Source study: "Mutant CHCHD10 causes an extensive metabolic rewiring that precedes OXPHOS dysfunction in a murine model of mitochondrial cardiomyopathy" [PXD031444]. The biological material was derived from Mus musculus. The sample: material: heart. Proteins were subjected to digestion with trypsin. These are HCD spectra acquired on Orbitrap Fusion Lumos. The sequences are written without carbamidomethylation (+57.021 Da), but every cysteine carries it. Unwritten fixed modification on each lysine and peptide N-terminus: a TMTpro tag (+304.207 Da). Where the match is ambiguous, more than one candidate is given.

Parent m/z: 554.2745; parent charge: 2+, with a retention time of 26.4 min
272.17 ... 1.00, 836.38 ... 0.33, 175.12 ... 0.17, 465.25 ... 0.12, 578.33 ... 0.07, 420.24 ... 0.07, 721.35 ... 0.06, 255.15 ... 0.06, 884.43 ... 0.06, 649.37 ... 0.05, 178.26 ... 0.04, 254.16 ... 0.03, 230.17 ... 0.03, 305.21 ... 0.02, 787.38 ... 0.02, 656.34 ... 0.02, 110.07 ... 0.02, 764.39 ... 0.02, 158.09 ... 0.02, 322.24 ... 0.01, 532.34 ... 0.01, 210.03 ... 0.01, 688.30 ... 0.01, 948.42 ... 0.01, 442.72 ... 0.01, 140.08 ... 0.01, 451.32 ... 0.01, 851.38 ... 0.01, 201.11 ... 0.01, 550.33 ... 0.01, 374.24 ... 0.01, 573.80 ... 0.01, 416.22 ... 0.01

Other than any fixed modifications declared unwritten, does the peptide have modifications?
Yes, oxidation on M2.

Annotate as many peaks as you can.
175.12: y1 +R; 272.17: y2 +P; 721.35: b4; 836.38: b5 +D; 158.09: y1-NH3; 254.16: y2-H2O; 255.15: y2-NH3; 578.33: a3; 305.21: tag ion

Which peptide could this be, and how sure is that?
GM[Oxidation]PDDPR
Probability: 0.85

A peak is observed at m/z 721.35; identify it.
The ion observed at m/z 721.35 is b4. It represents the first 4 residues (GMPD), charge 1+.

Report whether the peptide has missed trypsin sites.
Zero missed sites.

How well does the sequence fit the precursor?
Theoretical m/z = 554.2748, thus error = -0.6 ppm.

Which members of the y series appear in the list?
y1 and y2.